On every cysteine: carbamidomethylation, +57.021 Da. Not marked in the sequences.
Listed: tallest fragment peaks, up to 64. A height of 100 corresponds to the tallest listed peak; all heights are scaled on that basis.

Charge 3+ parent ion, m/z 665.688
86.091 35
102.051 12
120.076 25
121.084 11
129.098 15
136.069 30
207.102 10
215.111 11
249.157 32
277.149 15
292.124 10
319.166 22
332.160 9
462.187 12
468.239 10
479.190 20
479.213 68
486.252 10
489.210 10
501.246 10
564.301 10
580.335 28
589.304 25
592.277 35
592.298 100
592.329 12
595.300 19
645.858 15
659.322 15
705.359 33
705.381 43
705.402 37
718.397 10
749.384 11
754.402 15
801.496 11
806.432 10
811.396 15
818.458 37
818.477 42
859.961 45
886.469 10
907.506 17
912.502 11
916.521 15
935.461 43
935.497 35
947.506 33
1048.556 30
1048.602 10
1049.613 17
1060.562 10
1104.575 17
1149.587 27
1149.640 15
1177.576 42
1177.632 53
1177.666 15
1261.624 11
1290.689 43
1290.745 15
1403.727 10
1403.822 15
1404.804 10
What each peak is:
y4	479.213
y14^2+	859.961
b10	1290.689
y6	705.381
b7	935.461
b9	1177.576
y7	818.458
y5	592.277
y8	947.506
a2	249.157
b8	1048.556
b4	580.335
b9^2+	589.304
y3	319.166
y15-H2O^2+	907.506
b10^2+	645.858
y4-NH3	462.187
y9	1060.562
b7^2+	468.239
b6	806.432
Top candidate: YLFRPEEIELLICGSR
ID confidence: near certain, 99%
Modifications: only the fixed ones | Molecular formula: C90H143N23O26S | Intensity explained: 41% | Cleavages seen: 10 of 15 | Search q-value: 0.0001 | From protein: Ubiquitin-protein ligase E3A (UBE3A, Q05086) | Species: Homo sapiens | Neutral mass: 1994.042 Da | Residues the ladder does not order: Y1-L2, F3-R4, P5-E6, G14-R16

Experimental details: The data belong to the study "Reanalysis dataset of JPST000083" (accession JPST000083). Organism of origin: Homo sapiens. Sample conditions: strain: 414C2 induced pluripotent stem cell line; material: cells. For digestion, trypsin was used. Analysis was carried out on TripleTOF 5600.